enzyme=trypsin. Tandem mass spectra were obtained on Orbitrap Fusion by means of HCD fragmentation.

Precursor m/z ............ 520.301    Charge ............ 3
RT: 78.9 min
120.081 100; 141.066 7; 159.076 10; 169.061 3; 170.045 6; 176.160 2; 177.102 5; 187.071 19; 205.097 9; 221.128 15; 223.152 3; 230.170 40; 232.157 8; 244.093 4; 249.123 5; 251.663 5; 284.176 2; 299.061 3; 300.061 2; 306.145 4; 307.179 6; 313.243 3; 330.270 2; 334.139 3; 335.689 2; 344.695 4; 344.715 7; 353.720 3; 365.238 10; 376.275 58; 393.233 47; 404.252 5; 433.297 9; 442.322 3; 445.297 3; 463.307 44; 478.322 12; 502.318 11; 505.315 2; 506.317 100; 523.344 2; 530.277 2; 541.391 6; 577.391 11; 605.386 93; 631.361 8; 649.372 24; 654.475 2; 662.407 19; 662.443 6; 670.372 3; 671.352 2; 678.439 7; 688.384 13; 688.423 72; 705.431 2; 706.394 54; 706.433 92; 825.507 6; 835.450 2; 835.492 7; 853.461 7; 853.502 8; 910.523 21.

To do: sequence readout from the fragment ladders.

Precursor m/z 520.301, charge 3+, neutral mass 1557.881 Da.

Starting from water plus a proton (19.018), the y series reads from the C-terminus:
y1 376.275: +357.257 = K(+229.16)
y2 463.307: +87.032 = S
y? 649.372: +186.065 = a gap that may be W, or A + D, or E + G (this step gives no order)
y? 706.394: +57.022 = G
y? 853.461: +147.067 = F
Last y -> MH+ (whole peptide): 705.43 = a stretch of undetermined residues

b ladder (N-terminus first), start = proton (1.007):
b1 393.233: +392.226 = Y with the terminal +229.16
b2 506.317: +113.084 = L/I
b3 605.386: +99.069 = V
b4 706.433: +101.047 = T
b5 853.502: +147.069 = F
b6 910.523: +57.021 = G

Sequence with mass gaps: (tmt)-YLVTFG(186.065 Da)SK(tmt). Leu and Ile weigh the same, so both are written L.

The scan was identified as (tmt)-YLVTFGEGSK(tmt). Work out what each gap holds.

186.065: EG, 186.064 by calculation
Total: 1557.881 Da calculated, 1557.881 Da from the precursor.

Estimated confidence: secure, 99%
Marked peaks: y(1) at 376.275, y(2) at 463.307, y(2)²⁺ at 232.157, y(4) at 649.372, y(5) at 706.394, y(6) at 853.461, b(1) at 393.233, b(2) at 506.317, b(3) at 605.386, b(4) at 706.433, b(5) at 853.502, b(6) at 910.523, y(2)-H2O at 445.297, y(2)-H2O²⁺ at 223.152, y(3)-H2O at 502.318, y(3)-H2O²⁺ at 251.663, y(4)-H2O at 631.361, y(5)-H2O at 688.384, y(5)-H2O²⁺ at 344.695, y(6)-H2O at 835.450, b(4)-H2O at 688.423, b(5)-H2O at 835.492, a(1) at 365.238, a(2) at 478.322, a(3) at 577.391, a(4) at 678.439, a(5) at 825.507, GE-CO internal at 159.076, GE-H2O internal at 169.061, FG-CO internal at 177.102, GE internal at 187.071, FG internal at 205.097, TF-CO internal at 221.128, GEG internal at 244.093, TF internal at 249.123, TFG internal at 306.145, FGE internal at 334.139, immonium F at 120.081, intact tag at 230.170